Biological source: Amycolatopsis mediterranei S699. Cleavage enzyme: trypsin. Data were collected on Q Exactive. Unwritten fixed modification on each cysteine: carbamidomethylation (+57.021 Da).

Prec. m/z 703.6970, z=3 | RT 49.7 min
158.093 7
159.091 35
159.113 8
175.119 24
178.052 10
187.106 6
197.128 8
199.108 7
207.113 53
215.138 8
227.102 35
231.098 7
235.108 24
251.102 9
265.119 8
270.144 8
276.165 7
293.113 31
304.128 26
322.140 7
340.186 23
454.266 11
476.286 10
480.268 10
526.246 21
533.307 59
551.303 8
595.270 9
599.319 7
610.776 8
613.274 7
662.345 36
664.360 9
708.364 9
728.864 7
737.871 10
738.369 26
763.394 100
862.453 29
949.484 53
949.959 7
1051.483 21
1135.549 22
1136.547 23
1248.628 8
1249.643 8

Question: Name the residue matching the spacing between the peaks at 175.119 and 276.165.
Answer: Observed 101.046, residue mass 101.048, matched to threonine (T).

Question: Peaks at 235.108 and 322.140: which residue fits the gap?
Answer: Observed 87.032, residue mass 87.032, matched to serine (S).

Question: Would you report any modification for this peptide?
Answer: Modifications to report: none.

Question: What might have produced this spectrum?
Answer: AYSVTLPELGESVTEGTVTR
Chance of being right: 99%

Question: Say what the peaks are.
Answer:
y1 175.12
y2 276.17
y4 476.29
y5 533.31
y6 662.35
y7 763.39
y8 862.45
y9 949.48
y11 1135.55
y12 1248.63
y14++ 737.87
b2 235.11
b3 322.14
y1-NH3 158.09
y14-H2O++ 728.86
b3-H2O 304.13
a2 207.11
int. SV-CO 159.11
int. SV 187.11
int. TL-H2O 197.13
int. PE-CO 199.11
int. TL 215.14
int. PE 227.10
int. TE 231.10
int. YS 251.10
int. LPE 340.19
int. PELGE 526.25
y11 isotope 1136.55

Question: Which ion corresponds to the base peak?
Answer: You are looking at y7 at m/z 763.394, which corresponds to the last 7 residues (TEGTVTR), charge 1+.

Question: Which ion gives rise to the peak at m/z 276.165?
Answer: The ion y2 accounts for m/z 276.165: the last 2 residues (TR), charge 1+.

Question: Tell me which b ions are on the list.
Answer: b2 and b3.

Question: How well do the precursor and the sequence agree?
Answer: The error is +2.6 ppm, given a calculated m/z of 703.6952.